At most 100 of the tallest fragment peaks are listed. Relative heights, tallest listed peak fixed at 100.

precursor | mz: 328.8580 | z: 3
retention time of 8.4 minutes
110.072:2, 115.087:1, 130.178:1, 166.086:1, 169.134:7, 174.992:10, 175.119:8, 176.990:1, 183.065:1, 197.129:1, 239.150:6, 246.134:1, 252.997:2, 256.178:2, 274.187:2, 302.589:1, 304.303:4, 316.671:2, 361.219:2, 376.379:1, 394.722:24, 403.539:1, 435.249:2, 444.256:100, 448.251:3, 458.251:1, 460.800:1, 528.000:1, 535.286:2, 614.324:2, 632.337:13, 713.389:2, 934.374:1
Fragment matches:
444.256: y8++
394.722: y7++
632.337: y6
175.119: y1
169.134: a2
448.251: y4
614.324: y6-H2O
435.249: y8-H2O++
535.286: y5
361.219: y3
274.187: y2
316.671: y6++
256.178: y2-H2O
197.129: b2
Candidate: PVRPSSSVR (99%)
Calculated monoisotopic mass: 983.5512 Da
From protein: Probable helicase senataxin (SETX, Q7Z333)
Location: 1173-1181
Taxon: Homo sapiens
Order not shown by the fragments: none

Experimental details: Sample: Homo sapiens. Dissociation method: HCD.